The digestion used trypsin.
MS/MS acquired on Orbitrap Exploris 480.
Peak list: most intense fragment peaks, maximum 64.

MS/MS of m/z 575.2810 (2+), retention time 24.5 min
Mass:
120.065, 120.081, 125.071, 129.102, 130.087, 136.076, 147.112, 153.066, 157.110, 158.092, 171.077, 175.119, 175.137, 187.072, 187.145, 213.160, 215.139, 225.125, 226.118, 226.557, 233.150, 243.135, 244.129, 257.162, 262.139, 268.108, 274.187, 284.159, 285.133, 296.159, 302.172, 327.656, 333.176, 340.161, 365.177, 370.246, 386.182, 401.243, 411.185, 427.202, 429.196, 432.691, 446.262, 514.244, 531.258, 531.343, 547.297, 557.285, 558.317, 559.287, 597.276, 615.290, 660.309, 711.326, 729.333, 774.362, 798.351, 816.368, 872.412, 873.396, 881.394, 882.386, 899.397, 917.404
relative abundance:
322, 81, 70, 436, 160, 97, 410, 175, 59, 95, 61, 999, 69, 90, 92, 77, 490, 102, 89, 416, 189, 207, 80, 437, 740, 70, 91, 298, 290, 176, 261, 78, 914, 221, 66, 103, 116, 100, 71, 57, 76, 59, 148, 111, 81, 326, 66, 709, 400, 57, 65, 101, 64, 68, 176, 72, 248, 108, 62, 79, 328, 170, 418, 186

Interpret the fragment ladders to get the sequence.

The precursor at m/z 575.2810, charge 2+, has a neutral mass of 1148.547 Da.

The b ions, taken from the N-terminus, build up from a proton (1.007):
b2 285.133: +284.126 = a gap consistent with F + H
b3 386.182: +101.049 = T
b4 514.244: +128.062 = Q
b5 615.290: +101.046 = T
b? 729.333: +114.043 = a gap consistent with N, or G + G
b? 816.368: +87.035 = S
b? 917.404: +101.036 = T
End of the b ladder to MH+ - H2O: 214.14 = a gap consistent with L/I + T

The steps fix [gap 284.126]TQT[gap 114.043]ST[gap 214.14], where a mass stands for residues that they leave open.

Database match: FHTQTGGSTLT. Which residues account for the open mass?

Gap 284.126 -> FH (284.127)
Gap 114.043 -> GG (114.043)
Gap 214.14 -> LT (214.132)
Whole peptide: calculated 1148.546 Da, measured 1148.547.

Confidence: 99%
Assignments:
y1: 120.065
y2: 233.150
b2: 285.133
b3: 386.182
b4: 514.244
b5: 615.290
b7: 729.333
b8: 816.368
b9: 917.404
y2-H2O: 215.139
b5-H2O: 597.276
b6-H2O++: 327.656
b7-H2O: 711.326
b8-H2O: 798.351
b9-H2O: 899.397
int. STL-H2O: 284.159
int. STL: 302.172
immonium F: 120.081